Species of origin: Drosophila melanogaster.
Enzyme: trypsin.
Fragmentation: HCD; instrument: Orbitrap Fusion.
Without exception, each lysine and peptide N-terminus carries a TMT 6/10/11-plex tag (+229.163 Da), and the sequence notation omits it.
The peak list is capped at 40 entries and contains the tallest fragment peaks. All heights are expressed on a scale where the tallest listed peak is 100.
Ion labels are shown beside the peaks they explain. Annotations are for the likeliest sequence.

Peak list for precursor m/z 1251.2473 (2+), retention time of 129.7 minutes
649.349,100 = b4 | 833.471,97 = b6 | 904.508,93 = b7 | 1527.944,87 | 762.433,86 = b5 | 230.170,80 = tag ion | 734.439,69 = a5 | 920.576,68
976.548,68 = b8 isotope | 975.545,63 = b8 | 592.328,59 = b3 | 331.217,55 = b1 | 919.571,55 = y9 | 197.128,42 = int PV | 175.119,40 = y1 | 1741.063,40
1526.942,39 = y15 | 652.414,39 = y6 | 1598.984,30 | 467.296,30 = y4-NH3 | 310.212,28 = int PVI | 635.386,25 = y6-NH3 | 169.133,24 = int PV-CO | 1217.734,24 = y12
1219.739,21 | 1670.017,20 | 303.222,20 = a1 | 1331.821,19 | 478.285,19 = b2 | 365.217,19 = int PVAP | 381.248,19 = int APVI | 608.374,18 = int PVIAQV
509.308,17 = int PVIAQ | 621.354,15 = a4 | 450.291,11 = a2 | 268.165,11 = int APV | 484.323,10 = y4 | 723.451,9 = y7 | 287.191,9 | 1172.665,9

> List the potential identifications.
TFNGIAAAPVIAQVPVAPAPVLR - 99%

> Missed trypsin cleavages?
Zero.

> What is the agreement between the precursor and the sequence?
Calculated m/z: 1251.2439; error: +2.7 ppm.